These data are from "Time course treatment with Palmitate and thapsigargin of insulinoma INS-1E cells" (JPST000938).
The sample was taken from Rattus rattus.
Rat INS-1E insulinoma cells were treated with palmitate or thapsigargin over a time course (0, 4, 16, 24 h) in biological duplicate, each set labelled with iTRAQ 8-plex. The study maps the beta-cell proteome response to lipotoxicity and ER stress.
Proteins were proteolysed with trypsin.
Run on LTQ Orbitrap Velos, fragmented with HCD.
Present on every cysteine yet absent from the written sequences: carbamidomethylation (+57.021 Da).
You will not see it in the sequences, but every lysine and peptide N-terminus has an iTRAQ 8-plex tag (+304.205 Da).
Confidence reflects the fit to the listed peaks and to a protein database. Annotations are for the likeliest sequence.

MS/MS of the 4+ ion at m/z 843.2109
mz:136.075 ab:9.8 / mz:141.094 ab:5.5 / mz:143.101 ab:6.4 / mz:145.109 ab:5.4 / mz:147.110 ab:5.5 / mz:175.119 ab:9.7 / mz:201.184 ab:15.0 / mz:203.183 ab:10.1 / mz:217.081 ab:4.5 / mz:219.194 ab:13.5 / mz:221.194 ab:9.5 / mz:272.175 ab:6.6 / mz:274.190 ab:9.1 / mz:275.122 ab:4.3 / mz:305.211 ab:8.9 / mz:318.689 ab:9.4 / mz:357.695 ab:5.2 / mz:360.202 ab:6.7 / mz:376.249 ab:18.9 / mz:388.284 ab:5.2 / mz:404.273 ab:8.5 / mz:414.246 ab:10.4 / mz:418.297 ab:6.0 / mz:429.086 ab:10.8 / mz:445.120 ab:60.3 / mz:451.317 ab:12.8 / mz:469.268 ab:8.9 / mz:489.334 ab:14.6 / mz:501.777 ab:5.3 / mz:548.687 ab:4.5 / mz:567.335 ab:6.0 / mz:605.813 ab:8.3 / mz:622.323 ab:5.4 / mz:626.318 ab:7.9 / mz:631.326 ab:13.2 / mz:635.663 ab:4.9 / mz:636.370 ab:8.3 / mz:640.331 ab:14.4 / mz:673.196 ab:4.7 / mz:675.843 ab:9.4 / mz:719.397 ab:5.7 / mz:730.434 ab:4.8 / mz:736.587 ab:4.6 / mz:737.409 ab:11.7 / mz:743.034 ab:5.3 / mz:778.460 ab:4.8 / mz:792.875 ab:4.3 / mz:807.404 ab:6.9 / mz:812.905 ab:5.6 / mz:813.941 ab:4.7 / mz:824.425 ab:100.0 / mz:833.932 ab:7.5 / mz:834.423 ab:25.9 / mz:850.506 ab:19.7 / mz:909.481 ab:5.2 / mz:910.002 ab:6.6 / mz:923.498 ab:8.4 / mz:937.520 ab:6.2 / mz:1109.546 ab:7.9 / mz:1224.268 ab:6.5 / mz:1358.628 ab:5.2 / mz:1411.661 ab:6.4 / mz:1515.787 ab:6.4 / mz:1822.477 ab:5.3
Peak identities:
ion	m/z
y1+	175.119
y2+	272.175
y4+	414.246
y6+	640.331
y8+	824.425
y9+	923.498
y12++	778.460
b1+	376.249
b2+	489.334
b3+	636.370
b4+	737.409
b5+	850.506
b6+	937.520
y6-H2O+	622.323
y8-NH3+	807.404
b4-H2O+	719.397
whole tag	305.211
Match: ALM(+15.99)TLSGDTSALAFDLSKVPSPEAAPR, probability 99%
Chemical formula: C134[13C]14H245N37[15N]2O47S
Mass error: +1.0 ppm
Bonds covered: 13 of 26
Protein match: PAXX, non-homologous end joining factor (Paxx, A0A0G2QC22)
Protein positions: 116-142
Precursor neutral mass: 3368.814 Da
Order not shown by the fragments: G7-D15, L16-K18, P20-S21, P22-E23